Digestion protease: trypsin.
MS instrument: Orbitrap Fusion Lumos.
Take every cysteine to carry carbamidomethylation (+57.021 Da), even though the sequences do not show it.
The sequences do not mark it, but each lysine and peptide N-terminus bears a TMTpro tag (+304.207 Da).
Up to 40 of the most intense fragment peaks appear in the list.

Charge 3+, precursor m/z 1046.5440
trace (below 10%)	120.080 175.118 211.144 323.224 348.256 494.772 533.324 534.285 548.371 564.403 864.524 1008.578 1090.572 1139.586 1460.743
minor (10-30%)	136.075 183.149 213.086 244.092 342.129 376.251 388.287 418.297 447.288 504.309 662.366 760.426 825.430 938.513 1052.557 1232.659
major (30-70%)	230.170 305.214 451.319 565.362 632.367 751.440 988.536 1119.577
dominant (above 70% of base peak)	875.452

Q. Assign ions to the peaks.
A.
int(PL-CO) 183.149
int(PL) 211.144
int(QD) 244.092
intact tag 305.214
a1+ 348.256
b1+ 376.251
b2+ 447.288
y1+ 451.319
b3+ 504.309
y2+ 565.362
b4+ 632.367
y3+ 751.440
b5+ 760.426
y4+ 864.524
b6+ 875.452
b7+ 988.536
y6+ 1008.578
b8+ 1119.577
b9+ 1232.659
b11+ 1460.743

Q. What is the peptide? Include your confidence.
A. AAGQQDLMINNPLSQDEGSLWNK, confident

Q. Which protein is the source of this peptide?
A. TBC1 domain family member 5 (Tbc1d5, Q80XQ2), residues 130 to 152 (not unique: other genes encoding it, 1).